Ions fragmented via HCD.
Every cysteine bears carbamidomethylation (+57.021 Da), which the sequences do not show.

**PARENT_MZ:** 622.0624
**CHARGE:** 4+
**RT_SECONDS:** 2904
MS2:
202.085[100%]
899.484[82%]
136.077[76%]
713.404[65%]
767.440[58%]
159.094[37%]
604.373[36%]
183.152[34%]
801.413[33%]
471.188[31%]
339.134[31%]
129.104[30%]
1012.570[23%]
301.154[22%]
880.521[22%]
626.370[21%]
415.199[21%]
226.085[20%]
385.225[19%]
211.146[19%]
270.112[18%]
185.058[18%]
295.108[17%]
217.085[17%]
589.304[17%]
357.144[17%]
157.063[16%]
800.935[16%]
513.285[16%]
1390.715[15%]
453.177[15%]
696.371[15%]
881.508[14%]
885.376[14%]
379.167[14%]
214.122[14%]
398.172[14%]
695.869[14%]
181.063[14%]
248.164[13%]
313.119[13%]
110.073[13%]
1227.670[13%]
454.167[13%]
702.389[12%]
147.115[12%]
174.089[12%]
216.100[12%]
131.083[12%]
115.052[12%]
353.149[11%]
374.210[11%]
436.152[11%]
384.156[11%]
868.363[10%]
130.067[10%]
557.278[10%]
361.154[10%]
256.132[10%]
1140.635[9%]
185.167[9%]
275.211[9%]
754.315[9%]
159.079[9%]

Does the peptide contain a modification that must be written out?
None.

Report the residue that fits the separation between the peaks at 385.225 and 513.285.
The difference is 128.060, which corresponds to glutamine (Q), residue mass 128.059.

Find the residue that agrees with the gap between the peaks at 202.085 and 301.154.
Observed 99.069, residue mass 99.068, matched to valine (V).

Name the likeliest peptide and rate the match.
SNVNPGDSNPIYSQIWSIQHTK - very high, 99%

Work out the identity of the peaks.
ion	m/z
immonium H	110.073
y1-H2O	129.104
immonium Y	136.077
y1	147.115
immonium W	159.094
a2	174.089
int. PI-CO	183.152
b2-NH3	185.058
b2	202.085
int. PI	211.146
int. NV	214.122
int. SQ	216.100
y2	248.164
int. PGD	270.112
b3	301.154
int. PGDS	357.144
int. YSQ-H2O	361.154
int. PIY	374.210
int. YSQ	379.167
int. NPGD	384.156
y3	385.225
b4-NH3	398.172
b4	415.199
int. PGDSN	471.188
y4	513.285
int. PIYSQ	589.304
y5	626.370
y11^2+	695.869
y6-NH3	696.371
int. PIYSQI	702.389
y6	713.404
b8-NH3	754.315
y13^2+	800.935
b9-NH3	868.363
b9	885.376
y7	899.484
y8	1012.570
y9	1140.635
y10	1227.670